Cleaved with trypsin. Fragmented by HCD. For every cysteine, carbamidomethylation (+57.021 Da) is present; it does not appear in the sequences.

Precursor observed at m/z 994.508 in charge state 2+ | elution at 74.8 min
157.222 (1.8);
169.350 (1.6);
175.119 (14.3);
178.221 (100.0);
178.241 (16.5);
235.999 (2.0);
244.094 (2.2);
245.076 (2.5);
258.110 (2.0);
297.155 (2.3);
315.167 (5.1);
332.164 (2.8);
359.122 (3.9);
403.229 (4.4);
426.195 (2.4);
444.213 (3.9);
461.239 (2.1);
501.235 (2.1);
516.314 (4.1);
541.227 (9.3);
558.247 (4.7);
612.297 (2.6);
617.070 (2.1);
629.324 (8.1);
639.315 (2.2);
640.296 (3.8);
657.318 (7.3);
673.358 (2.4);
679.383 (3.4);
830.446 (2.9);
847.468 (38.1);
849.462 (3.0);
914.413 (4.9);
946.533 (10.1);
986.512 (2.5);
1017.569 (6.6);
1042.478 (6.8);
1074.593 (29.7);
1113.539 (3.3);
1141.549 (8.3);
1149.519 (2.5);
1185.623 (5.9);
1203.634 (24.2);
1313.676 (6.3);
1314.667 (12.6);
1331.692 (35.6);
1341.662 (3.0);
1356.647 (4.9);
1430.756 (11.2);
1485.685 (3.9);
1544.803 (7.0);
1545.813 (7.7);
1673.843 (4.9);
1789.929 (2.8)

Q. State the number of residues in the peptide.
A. The peptide has 18 residues.

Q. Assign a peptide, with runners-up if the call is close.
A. KADENVQEGAVPAYLLDR [almost certain]

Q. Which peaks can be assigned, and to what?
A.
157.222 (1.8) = n/a;
169.350 (1.6) = n/a;
175.119 (14.3) = y1;
178.221 (100.0) = n/a;
178.241 (16.5) = n/a;
235.999 (2.0) = n/a;
244.094 (2.2) = int(EN);
245.076 (2.5) = int(DE);
258.110 (2.0) = n/a;
297.155 (2.3) = b3-H2O;
315.167 (5.1) = b3;
332.164 (2.8) = n/a;
359.122 (3.9) = int(DEN);
403.229 (4.4) = y3;
426.195 (2.4) = b4-H2O;
444.213 (3.9) = b4;
461.239 (2.1) = n/a;
501.235 (2.1) = n/a;
516.314 (4.1) = y4;
541.227 (9.3) = b5-NH3;
558.247 (4.7) = b5;
612.297 (2.6) = n/a;
617.070 (2.1) = n/a;
629.324 (8.1) = a6;
639.315 (2.2) = b6-H2O;
640.296 (3.8) = b6-NH3;
657.318 (7.3) = b6;
673.358 (2.4) = int(PAYLLD);
679.383 (3.4) = y5;
830.446 (2.9) = y7-NH3;
847.468 (38.1) = y7;
849.462 (3.0) = n/a;
914.413 (4.9) = b8;
946.533 (10.1) = y8;
986.512 (2.5) = n/a;
1017.569 (6.6) = y9;
1042.478 (6.8) = b10;
1074.593 (29.7) = y10;
1113.539 (3.3) = n/a;
1141.549 (8.3) = b11;
1149.519 (2.5) = n/a;
1185.623 (5.9) = y11-H2O;
1203.634 (24.2) = y11;
1313.676 (6.3) = y12-H2O;
1314.667 (12.6) = y12-NH3;
1331.692 (35.6) = y12;
1341.662 (3.0) = n/a;
1356.647 (4.9) = n/a;
1430.756 (11.2) = y13;
1485.685 (3.9) = n/a;
1544.803 (7.0) = y14;
1545.813 (7.7) = y14 13C;
1673.843 (4.9) = y15;
1789.929 (2.8) = n/a

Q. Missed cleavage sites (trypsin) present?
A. 1, after K1.

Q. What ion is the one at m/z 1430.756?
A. The annotation at m/z 1430.756 is y13, which stands for the last 13 residues (VQEGAVPAYLLDR), charge 1+.

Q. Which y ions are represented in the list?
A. y1, y3, y4, y5, y7, y8, y9, y10, y11, y12, y13, y14 and y15.

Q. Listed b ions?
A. b3, b4, b5, b6, b8, b10 and b11.